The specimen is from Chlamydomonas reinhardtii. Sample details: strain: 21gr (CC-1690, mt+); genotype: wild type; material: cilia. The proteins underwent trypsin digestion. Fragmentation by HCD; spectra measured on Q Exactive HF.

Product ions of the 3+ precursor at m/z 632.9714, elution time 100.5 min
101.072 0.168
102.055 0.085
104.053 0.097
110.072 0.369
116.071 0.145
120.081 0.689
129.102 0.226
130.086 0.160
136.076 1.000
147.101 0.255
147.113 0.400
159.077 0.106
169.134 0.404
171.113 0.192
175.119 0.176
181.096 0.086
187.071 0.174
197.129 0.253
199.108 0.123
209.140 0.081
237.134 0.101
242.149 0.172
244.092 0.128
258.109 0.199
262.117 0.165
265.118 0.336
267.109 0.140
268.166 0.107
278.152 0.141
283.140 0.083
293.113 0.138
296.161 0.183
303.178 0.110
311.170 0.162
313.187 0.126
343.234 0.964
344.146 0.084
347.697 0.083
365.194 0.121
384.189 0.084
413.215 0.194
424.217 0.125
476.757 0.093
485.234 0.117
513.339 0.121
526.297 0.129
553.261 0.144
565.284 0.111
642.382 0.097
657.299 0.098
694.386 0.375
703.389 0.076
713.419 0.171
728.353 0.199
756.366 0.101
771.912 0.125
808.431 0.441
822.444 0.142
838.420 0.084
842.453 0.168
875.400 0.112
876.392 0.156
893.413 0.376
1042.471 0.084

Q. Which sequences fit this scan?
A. YEVQHVVGEGAYGMVMK [99%]

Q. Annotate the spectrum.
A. 101.072 [imm Q]; 102.055 [imm E]; 104.053 [imm M]; 110.072 [imm H]; 129.102 [y1-H2O]; 130.086 [y1-NH3]; 136.076 [imm Y]; 147.113 [y1]; 244.092 [GEG internal]; 258.109 [EGA internal]; 265.118 [a2]; 278.152 [y2]; 293.113 [b2]; 365.194 [VQH internal]; 565.284 [y5]; 657.299 [b5]; 728.353 [y6]; 756.366 [b6]; 1042.471 [y10]
Probably co-isolated: TPTGQFFNPVNPALHEK (3+), giving 199.108 [b2]; 413.215 [y3]; 485.234 [b5]; 526.297 [y4]; 694.386 [y6]; 808.431 [y7]; 893.413 [b8]